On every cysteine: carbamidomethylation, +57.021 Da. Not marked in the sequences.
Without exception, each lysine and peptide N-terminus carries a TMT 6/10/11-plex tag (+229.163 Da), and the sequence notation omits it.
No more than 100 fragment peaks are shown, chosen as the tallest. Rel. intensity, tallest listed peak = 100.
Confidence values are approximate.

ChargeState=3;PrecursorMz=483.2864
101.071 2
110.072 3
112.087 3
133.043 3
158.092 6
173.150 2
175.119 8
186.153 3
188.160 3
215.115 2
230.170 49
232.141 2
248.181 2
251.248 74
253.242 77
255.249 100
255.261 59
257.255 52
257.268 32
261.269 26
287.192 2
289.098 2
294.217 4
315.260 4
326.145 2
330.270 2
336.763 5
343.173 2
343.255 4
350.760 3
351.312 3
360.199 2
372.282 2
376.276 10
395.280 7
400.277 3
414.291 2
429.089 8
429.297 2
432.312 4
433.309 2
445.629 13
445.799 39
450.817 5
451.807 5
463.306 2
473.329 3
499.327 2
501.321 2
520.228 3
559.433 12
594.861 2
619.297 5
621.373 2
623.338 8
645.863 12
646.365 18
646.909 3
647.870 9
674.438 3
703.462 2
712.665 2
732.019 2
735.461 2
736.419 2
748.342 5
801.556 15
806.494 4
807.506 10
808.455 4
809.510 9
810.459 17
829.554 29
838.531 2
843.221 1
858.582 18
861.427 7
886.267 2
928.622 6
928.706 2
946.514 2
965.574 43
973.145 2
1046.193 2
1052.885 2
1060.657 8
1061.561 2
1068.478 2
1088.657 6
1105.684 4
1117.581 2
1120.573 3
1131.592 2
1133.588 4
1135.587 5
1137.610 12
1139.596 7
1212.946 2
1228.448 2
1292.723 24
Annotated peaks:
175.119	y(1) +R
232.141	y(2) +G
360.199	y(3) +Q
520.228	y(4) +C
619.297	y(5) +V
748.342	y(6) +E
861.427	y(7) +I
294.217	b(1)++ +K
350.760	b(2)++ +I
829.554	b(3) +E
928.622	b(4) +V
1088.657	b(5) +C
158.092	y(1)-NH3
215.115	y(2)-NH3
343.173	y(3)-NH3
559.433	a(1)
801.556	a(3)
1060.657	a(5)
101.071	Q immonium
112.087	R-NH3 immonium
133.043	C(cam) immonium
230.170	tag ion
Candidates:
1) KIEVCQGR (90%)
Elemental formula: C56[13C]8H112N16[15N]2O17S; Monoisotopic mass: 1446.8383 Da; Intensity explained: 18%; Cleavages seen: 7 of 7; From protein: N-acyl-aliphatic-L-amino acid amidohydrolase (A0A3Q2D1Z6); Location: 62-69; Protein's organism: Cyprinodon variegatus; Observed mass: 1446.837 Da

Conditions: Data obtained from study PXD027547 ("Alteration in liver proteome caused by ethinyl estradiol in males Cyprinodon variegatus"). Taxon: Cyprinodon variegatus. Experimental condition: run type: fraction series; material: liver; sex: male; TMT mix: 5 ethinyl estradiol 100 ng/L pools and 5 solvent control (DMSO) pools; time: 7 days exposure. Protease used: trypsin. MS instrument: LTQ Orbitrap Elite.